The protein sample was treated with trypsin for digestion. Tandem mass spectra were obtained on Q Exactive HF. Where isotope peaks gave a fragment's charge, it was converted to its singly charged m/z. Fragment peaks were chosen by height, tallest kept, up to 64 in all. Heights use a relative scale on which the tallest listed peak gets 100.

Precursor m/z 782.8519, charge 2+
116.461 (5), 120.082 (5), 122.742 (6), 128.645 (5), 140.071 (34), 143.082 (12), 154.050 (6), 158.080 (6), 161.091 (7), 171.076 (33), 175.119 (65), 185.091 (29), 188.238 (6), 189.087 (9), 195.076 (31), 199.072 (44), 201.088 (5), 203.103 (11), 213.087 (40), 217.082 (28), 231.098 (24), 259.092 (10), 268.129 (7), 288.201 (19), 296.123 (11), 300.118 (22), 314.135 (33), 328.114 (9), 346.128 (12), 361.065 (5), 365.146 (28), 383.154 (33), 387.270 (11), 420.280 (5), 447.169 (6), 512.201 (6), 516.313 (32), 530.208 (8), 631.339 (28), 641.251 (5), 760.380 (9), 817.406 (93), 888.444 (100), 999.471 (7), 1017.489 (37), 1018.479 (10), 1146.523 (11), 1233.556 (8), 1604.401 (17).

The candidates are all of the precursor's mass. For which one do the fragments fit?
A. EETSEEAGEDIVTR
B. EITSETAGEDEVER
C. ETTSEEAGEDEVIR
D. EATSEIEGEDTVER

C - ETTSEEAGEDEVIR. b and y ions matched: 3 for A, 1 for B, 12 for C and 2 for D.

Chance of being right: 0.99
Ions assigned: y1+ = 175.119, y2+ = 288.201, y3+ = 387.270, y4+ = 516.313, y5+ = 631.339, y6+ = 760.380, y7+ = 817.406, y8+ = 888.444, y9+ = 1017.489, y10+ = 1146.523, y11+ = 1233.556, b2+ = 231.098, y9-H2O+ = 999.471, b2-H2O+ = 213.087, b3-H2O+ = 314.135, b5-H2O+ = 530.208, a2+ = 203.103, internal-TS-CO = 161.091, internal-TS-H2O = 171.076, internal-TS = 189.087, internal-SE-H2O = 199.072, internal-EA = 201.088, internal-SE = 217.082, internal-EE = 259.092, internal-TSEE = 447.169